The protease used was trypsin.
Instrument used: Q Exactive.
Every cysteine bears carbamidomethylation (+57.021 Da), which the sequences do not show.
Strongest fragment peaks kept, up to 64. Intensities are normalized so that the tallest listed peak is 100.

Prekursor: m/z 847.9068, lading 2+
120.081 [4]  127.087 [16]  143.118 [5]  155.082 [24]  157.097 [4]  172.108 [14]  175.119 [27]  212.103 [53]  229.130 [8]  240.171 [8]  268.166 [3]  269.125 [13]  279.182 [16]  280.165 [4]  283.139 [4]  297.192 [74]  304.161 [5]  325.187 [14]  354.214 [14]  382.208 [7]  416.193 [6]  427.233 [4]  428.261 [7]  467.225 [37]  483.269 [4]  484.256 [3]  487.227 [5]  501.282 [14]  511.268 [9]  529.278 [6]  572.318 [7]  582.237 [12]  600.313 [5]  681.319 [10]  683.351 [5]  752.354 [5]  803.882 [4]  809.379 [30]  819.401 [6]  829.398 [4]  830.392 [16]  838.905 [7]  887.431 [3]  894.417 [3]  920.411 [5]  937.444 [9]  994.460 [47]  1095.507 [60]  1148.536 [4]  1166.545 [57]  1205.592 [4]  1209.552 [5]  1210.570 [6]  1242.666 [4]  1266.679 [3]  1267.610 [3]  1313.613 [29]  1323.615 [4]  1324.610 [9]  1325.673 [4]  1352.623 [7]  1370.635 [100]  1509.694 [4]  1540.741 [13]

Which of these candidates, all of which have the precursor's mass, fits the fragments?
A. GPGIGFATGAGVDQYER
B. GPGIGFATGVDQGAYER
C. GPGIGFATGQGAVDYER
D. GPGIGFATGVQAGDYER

Best fit: C
The b and y ions that match come to 18 for A, 17 for B, 20 for C and 17 for D.

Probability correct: 0.99
Annotation: 120.081 -> Imm-F; 127.087 -> a2+; 155.082 -> b2+; 175.119 -> y1+; 212.103 -> b3+; 268.166 -> internal PGI; 297.192 -> a4+; 304.161 -> y2+; 325.187 -> b4+; 354.214 -> a5+; 382.208 -> b5+; 467.225 -> y3+; 501.282 -> a6+; 511.268 -> b6-H2O+; 529.278 -> b6+; 572.318 -> a7+; 600.313 -> b7+; 681.319 -> y5+; 683.351 -> b8-H2O+; 752.354 -> y6+; 809.379 -> y7+; 819.401 -> y16++; 838.905 -> precursor-H2O++; 920.411 -> y8-NH3+; 937.444 -> y8+; 994.460 -> y9+; 1095.507 -> y10+; 1148.536 -> y11-H2O+; 1166.545 -> y11+; 1313.613 -> y12+; 1352.623 -> y13-H2O+; 1370.635 -> y13+; 1540.741 -> y15+